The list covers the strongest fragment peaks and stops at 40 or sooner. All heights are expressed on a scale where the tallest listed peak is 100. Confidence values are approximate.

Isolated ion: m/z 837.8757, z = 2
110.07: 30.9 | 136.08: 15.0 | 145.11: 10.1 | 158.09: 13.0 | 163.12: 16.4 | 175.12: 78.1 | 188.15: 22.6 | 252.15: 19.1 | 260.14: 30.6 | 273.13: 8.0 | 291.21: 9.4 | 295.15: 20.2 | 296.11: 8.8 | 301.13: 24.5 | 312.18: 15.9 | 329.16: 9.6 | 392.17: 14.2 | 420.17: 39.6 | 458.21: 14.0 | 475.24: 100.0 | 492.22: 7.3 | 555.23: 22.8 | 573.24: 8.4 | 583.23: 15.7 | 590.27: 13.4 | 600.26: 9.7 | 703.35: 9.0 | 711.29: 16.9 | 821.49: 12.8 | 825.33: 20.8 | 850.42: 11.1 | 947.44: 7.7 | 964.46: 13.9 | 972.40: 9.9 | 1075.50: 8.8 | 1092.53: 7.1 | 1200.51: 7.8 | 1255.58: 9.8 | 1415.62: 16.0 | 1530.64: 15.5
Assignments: 175.12: y1; 312.18: y2; 475.24: y3; 590.27: y4; 703.35: y5; 850.42: y6; 964.46: y7; 1092.53: y8; 1255.58: y9; 1415.62: y10; 260.14: b1; 420.17: b2; 583.23: b3; 711.29: b4; 825.33: b5; 972.40: b6; 1200.51: b8; 158.09: y1-17; 295.15: y2-17; 458.21: y3-17; 573.24: y4-17; 947.44: y7-17; 1075.50: y8-17; 392.17: a2; 555.23: a3; 273.13: YH-28 internal; 301.13: YH internal; 110.07: Imm-H; 136.08: Imm-Y; 145.11: tag ion
Proposed peptide: (itraq4)-N(deam)C(cam)YQNFLDYHR
Reliability: 0.99
Modified residues: an iTRAQ 4-plex tag on the N-terminus, deamidation on N1 and carbamidomethylation on C2
Chemical formula: C71[13C]3H103N20[15N]O22S
Share of listed intensity explained: 82%
Bond coverage: 10 of 10
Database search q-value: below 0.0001
Source protein: Cytochrome c oxidase subunit 6B2 (Cox6b2, Q80ZN9)
Measured neutral mass: 1673.737 Da

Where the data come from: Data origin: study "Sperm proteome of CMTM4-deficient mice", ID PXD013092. Material from Mus musculus was analysed. Protein digestion was performed with trypsin. For these measurements the instrument was Q Exactive.